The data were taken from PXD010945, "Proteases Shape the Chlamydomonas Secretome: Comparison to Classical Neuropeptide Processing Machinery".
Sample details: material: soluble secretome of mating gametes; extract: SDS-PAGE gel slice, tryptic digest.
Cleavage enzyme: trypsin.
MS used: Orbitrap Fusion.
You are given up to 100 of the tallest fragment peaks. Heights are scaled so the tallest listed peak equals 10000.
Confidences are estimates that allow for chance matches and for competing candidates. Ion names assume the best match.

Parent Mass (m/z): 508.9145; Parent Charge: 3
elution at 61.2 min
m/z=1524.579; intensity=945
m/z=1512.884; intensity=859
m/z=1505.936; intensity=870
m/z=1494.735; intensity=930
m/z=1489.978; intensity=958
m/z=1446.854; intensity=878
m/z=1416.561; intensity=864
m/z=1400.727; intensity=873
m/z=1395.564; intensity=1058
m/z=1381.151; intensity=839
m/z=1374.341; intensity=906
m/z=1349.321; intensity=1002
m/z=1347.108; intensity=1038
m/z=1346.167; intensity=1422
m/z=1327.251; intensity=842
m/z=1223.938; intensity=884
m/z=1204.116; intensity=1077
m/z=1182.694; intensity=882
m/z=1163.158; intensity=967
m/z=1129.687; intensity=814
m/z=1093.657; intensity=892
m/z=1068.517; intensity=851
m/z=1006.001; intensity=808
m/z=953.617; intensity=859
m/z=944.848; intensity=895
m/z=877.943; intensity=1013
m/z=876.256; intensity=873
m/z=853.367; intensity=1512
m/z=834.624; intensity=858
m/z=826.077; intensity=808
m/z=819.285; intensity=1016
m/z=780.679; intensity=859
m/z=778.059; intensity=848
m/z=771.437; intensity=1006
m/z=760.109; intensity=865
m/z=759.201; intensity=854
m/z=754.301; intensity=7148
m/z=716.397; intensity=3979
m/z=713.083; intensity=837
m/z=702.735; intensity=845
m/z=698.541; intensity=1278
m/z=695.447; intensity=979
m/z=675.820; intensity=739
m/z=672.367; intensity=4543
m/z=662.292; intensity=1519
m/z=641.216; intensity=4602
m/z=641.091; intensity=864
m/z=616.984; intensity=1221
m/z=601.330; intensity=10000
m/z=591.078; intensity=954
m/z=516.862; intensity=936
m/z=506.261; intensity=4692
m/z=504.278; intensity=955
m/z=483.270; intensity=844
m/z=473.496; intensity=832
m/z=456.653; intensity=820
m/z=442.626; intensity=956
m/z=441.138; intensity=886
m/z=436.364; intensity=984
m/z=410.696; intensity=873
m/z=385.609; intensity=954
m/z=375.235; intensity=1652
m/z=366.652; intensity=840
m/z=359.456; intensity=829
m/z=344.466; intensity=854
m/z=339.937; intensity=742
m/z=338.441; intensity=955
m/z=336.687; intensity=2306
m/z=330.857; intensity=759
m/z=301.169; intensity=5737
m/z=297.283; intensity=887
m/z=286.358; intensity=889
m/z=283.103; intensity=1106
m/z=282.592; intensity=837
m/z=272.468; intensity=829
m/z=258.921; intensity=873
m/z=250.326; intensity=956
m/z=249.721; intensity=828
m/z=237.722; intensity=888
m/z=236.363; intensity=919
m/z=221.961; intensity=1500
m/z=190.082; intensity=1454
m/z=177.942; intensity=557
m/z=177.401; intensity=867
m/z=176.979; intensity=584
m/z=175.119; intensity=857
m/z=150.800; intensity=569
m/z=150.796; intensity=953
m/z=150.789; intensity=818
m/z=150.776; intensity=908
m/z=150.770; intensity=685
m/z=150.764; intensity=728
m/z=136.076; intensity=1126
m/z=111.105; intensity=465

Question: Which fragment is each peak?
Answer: 175.119 y1 | 375.235 y3 | 504.278 y4 | 601.330 y5 | 301.169 y5^2 | 672.367 y6 | 336.687 y6^2 | 771.437 y7 | 641.216 b6 | 754.301 b7 | 853.367 b8

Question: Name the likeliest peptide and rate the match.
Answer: GHDSDELVAPELSR
Reliability: 99%

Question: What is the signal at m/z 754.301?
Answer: It is b7 at m/z 754.301: the first 7 residues (GHDSDEL), charge 1+.